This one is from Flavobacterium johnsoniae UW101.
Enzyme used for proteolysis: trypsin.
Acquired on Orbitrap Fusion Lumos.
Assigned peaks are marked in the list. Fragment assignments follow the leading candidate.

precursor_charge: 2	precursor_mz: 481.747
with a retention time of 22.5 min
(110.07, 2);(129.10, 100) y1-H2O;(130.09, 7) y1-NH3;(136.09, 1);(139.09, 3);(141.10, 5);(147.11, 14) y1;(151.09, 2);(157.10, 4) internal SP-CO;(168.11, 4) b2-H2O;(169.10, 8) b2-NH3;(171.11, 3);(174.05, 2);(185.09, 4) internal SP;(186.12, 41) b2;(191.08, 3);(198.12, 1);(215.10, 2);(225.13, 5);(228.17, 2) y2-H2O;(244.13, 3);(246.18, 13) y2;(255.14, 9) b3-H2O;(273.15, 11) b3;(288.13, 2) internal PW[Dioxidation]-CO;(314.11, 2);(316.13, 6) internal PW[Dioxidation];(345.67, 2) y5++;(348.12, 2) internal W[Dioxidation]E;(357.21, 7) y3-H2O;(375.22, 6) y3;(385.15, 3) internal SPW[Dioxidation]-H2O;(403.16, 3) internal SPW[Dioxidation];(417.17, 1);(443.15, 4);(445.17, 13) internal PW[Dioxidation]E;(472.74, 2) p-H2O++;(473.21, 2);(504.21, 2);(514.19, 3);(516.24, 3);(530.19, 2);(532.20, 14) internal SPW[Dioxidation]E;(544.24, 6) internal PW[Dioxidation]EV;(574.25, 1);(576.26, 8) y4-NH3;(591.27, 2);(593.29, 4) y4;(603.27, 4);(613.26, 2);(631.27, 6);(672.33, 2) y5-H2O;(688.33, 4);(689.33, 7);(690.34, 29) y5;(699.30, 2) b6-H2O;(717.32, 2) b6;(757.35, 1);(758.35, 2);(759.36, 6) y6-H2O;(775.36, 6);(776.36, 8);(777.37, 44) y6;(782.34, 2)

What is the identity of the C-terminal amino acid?
Lysine, written K.

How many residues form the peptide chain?
Residue count: 8.

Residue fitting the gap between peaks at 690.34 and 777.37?
The spacing of 87.03 matches serine (S), whose residue mass is 87.03.

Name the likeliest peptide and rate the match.
GKSPW[Dioxidation]EVK [probable]

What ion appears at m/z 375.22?
For m/z 375.22, the assignment is y3: the last 3 residues (EVK), charge 1+.

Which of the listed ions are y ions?
y1, y2, y3, y4, y5 and y6.

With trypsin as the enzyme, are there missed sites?
missed=1; after K2.